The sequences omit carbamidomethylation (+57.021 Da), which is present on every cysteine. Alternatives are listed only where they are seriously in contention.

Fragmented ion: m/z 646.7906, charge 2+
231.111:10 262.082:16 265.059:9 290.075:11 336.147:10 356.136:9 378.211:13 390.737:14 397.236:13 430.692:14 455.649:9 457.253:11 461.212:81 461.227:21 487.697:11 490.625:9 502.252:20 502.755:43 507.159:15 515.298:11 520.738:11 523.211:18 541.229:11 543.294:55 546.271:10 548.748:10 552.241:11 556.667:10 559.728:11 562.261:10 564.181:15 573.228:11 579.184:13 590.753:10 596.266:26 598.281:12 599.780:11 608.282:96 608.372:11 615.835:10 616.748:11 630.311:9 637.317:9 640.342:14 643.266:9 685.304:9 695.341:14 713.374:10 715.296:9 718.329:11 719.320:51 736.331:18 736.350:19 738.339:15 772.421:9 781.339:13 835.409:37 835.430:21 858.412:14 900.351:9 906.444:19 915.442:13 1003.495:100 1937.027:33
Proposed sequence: CEPAVQFPCGK [very strong, 99%]
Precursor error: -1.8 ppm
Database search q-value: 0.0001
Measured neutral mass: 1291.567 Da
Labelled peaks: 461.212 is y4; 608.282 is y5; 835.409 is y7; 906.444 is y8; 1003.495 is y9; 502.252 is y9²⁺; 290.075 is b2; 719.320 is y6-NH3; 262.082 is a2; 640.342 is int PAVQFP

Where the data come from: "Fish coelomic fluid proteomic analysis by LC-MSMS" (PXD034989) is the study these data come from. Peptides were generated by digestion with trypsin. Measurements were performed with timsTOF Pro as the instrument.